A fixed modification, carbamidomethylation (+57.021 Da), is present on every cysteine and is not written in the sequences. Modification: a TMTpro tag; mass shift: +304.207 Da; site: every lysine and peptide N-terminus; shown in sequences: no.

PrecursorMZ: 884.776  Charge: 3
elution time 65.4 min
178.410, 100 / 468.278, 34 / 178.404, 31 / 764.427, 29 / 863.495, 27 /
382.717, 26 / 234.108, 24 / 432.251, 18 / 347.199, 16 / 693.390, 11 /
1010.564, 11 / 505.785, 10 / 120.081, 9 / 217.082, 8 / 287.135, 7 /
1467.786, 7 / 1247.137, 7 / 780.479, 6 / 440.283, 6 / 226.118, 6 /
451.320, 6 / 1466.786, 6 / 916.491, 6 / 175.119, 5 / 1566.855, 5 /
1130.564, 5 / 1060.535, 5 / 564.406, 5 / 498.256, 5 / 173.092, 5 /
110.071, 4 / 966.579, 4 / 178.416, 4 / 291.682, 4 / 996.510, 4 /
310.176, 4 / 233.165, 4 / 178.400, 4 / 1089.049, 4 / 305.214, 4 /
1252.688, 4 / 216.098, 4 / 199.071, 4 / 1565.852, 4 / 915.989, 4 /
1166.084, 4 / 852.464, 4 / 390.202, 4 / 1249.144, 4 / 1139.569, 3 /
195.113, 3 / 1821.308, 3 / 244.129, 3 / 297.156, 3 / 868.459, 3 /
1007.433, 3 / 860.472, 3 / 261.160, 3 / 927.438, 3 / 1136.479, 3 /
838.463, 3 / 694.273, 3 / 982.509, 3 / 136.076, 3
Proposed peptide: YPQAVFLEVDVHQCQGTAATN
Assignment confidence: confident
Competing matches: none close
Chemical formula: C110[13C]7H179N29[15N]2O37S | Calculated mass: 2651.2974 Da | Intensity explained: 43% | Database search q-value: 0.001 | Protein: Thioredoxin-like protein 1 (TXNL1, O43396) | Observed mass: 2651.306 Da | Order not fixed by the main ion series: P2-Q3, L7-E8, V9-D10, H12-Q13, C14-A19, T20-N21
Annotated peaks:
y2 +TN	234.108
b1 +Y	468.278
b3 +PQ	693.390
b4 +A	764.427
b5 +V	863.495
b6 +F	1010.564
b8 +LE	1252.688
b10 +VD	1466.786
b11 +V	1565.852
b13++ +HQ	915.989
y2-H2O	216.098
y2-NH3	217.082
y3-H2O	287.135
b17-NH3++	1130.564
b18-NH3++	1166.084
a1	440.283
internal-TAA-H2O	226.118
internal-TAA	244.129
internal-PQA	297.156
internal-FLE	390.202
H immonium	110.071
F immonium	120.081
Y immonium	136.076
cleaved tag	305.214
b13++ isotope	916.491
b10 isotope	1467.786
b11 isotope	1566.855

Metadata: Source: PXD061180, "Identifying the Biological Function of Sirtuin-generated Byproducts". The sample derives from Homo sapiens. Conditions of this sample: strain: HCT116; material: cell lysate; extract: soluble fraction after 48-58 °C heat gradient; multiplexed treatments: water control, O-acetyl-ADP-ribose, ADP-ribose, nicotinamide, NAD, AMP (1 mM each). The protease used was trypsin. The instrument was Orbitrap Fusion Lumos, and the fragmentation method was HCD.